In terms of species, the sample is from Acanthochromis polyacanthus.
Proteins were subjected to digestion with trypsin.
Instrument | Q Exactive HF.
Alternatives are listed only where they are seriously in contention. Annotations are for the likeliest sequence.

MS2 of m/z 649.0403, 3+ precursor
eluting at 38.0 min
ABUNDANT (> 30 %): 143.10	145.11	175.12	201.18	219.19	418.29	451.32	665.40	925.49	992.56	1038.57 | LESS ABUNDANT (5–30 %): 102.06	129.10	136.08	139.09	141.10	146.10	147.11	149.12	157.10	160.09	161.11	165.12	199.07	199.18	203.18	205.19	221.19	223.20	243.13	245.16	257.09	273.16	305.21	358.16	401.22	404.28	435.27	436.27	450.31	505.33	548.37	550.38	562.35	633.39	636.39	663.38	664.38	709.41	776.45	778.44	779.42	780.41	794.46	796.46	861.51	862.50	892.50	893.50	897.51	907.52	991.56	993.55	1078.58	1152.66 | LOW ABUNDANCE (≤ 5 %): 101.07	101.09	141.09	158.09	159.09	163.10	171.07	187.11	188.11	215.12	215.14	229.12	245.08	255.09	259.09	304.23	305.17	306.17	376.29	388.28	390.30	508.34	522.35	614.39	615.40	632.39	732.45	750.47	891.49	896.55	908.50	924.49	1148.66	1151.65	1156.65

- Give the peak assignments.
  102.06 = E immonium | 305.21 = intact tag | 358.16 = internal-IED | 390.30 = a1 | 418.29 = b1 | 451.32 = y1 | 505.33 = b2 | 550.38 = y2 | 562.35 = b3 | 665.40 = y3 | 709.41 = b4 | 776.45 = y4-H2O | 778.44 = b5-H2O | 794.46 = y4 | 796.46 = b5 | 907.52 = y5 | 925.49 = b6 | 1038.57 = b7 | 1151.65 = b8

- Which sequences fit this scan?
  1. (+304.21)-ISGFSELIEDVK(+304.21) | firm
Likely co-fragmented peptide: (+304.21)-VLDLDLFR (2+), giving 175.12 = y1 | 435.27 = y3 | 632.39 = b3 | 663.38 = y5 | 891.49 = y7